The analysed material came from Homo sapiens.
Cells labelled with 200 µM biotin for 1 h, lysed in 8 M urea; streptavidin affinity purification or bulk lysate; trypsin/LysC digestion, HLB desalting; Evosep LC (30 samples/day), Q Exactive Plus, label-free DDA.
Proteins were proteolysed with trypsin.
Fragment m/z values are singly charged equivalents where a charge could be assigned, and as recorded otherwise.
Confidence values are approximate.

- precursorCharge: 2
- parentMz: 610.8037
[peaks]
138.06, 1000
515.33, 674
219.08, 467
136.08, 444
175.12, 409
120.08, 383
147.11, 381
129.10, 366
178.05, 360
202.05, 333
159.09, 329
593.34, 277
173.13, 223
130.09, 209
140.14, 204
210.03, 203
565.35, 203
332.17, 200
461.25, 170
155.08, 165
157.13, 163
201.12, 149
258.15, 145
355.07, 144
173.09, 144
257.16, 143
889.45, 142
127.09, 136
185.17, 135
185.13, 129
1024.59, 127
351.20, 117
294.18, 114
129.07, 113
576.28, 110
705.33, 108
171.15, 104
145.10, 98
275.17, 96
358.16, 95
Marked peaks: 147.11 -> y1 | 275.17 -> y2 | 461.25 -> y3 | 576.28 -> y4 | 705.33 -> y5 | 889.45 -> y7 | 219.08 -> b2 | 332.17 -> b3 | 129.10 -> y1-H2O | 130.09 -> y1-NH3 | 257.16 -> y2-H2O | 258.15 -> y2-NH3 | 155.08 -> b2-CH4SO | 358.16 -> internal IED | 159.09 -> imm. W
Peptide call: AM[Oxidation]LAIEDWQK [very strong]
Modifications: oxidation on M2 | Chemical formula: C54H85N13O17S | Calculated monoisotopic mass: 1219.5907 Da